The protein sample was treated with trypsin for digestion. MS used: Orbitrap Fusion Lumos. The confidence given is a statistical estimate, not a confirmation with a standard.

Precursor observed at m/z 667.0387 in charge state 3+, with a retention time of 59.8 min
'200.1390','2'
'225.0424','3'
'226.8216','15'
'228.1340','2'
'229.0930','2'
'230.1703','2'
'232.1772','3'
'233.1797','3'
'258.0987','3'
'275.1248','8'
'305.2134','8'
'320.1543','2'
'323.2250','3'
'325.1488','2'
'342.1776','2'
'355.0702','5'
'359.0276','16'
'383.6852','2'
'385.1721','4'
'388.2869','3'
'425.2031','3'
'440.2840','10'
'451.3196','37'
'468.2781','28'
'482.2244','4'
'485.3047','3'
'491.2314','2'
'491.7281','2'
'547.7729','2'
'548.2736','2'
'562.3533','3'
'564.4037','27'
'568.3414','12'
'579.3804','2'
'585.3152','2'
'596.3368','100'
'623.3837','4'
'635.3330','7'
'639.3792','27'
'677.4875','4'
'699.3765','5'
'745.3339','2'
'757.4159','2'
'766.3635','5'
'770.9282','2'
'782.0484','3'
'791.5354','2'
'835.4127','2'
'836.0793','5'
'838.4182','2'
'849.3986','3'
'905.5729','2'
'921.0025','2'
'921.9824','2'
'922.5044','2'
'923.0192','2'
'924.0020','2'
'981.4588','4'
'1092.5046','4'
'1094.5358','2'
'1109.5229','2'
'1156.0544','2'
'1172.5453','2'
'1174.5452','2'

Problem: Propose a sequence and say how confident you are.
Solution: HHQTYVTNLNNLIK[TMTpro] (prob. 0.99)

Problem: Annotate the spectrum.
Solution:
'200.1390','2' [?]
'225.0424','3' [?]
'226.8216','15' [?]
'228.1340','2' [?]
'229.0930','2' [?]
'230.1703','2' [?]
'232.1772','3' [?]
'233.1797','3' [?]
'258.0987','3' [?]
'275.1248','8' [b2]
'305.2134','8' [whole tag]
'320.1543','2' [?]
'323.2250','3' [?]
'325.1488','2' [b5-H2O^2+]
'342.1776','2' [int. NLN]
'355.0702','5' [?]
'359.0276','16' [?]
'383.6852','2' [b6^2+]
'385.1721','4' [b3-H2O]
'388.2869','3' [?]
'425.2031','3' [b7-H2O^2+]
'440.2840','10' [?]
'451.3196','37' [y1]
'468.2781','28' [?]
'482.2244','4' [b8-H2O^2+]
'485.3047','3' [?]
'491.2314','2' [b8^2+]
'491.7281','2' [?]
'547.7729','2' [b9^2+]
'548.2736','2' [b9^2+ 13C]
'562.3533','3' [?]
'564.4037','27' [y2]
'568.3414','12' [?]
'579.3804','2' [?]
'585.3152','2' [?]
'596.3368','100' [?]
'623.3837','4' [?]
'635.3330','7' [?]
'639.3792','27' [?]
'677.4875','4' [y3]
'699.3765','5' [?]
'745.3339','2' [?]
'757.4159','2' [?]
'766.3635','5' [b6]
'770.9282','2' [?]
'782.0484','3' [?]
'791.5354','2' [y4]
'835.4127','2' [?]
'836.0793','5' [?]
'838.4182','2' [?]
'849.3986','3' [b7-H2O]
'905.5729','2' [y5]
'921.0025','2' [?]
'921.9824','2' [?]
'922.5044','2' [?]
'923.0192','2' [y13-NH3^2+]
'924.0020','2' [?]
'981.4588','4' [b8]
'1092.5046','4' [?]
'1094.5358','2' [b9]
'1109.5229','2' [?]
'1156.0544','2' [?]
'1172.5453','2' [?]
'1174.5452','2' [?]